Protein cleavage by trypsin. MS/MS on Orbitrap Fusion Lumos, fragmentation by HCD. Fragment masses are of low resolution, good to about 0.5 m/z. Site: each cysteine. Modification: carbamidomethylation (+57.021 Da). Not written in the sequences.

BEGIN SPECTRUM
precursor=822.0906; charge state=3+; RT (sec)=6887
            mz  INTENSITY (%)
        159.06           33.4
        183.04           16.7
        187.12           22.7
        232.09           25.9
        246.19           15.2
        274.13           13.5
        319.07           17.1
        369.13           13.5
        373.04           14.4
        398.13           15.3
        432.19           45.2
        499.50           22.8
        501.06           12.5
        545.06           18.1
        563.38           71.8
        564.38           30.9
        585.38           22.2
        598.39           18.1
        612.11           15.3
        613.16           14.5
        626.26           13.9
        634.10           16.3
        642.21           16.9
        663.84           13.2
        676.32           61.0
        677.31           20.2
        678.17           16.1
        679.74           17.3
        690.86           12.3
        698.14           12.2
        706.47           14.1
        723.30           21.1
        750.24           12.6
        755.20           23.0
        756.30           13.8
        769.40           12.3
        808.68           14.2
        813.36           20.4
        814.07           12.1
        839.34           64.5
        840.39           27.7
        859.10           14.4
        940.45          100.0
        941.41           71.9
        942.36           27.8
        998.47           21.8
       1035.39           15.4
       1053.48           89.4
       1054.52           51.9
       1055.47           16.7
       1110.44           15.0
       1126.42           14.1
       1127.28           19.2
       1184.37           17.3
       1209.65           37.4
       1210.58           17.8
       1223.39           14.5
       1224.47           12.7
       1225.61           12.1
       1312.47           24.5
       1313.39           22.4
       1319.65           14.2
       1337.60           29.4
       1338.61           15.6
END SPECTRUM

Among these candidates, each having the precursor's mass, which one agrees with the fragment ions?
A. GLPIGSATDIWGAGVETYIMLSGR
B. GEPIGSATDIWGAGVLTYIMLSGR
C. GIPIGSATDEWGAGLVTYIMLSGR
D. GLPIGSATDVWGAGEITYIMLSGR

It is B, GEPIGSATDIWGAGVLTYIMLSGR.

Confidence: 99%
Marked peaks: W immonium = 159.06 | b2 = 187.12 | y2 = 232.09 | y3 = 319.07 | a4 = 369.13 | y4 = 432.19 | y5 = 563.38 | y5 isotope = 564.38 | b7 = 612.11 | y6 = 676.32 | y6 isotope = 677.31 | b15(2+) = 706.47 | b17(2+) = 813.36 | y7 = 839.34 | y7 isotope = 840.39 | y8 = 940.45 | y9 = 1053.48 | y9 isotope = 1054.52 | b12 = 1184.37 | y11 = 1209.65 | y11 isotope = 1210.58 | b14 = 1312.47 | b14 isotope = 1313.39 | y13-18 = 1319.65 | y13 = 1337.60 | y13 isotope = 1338.61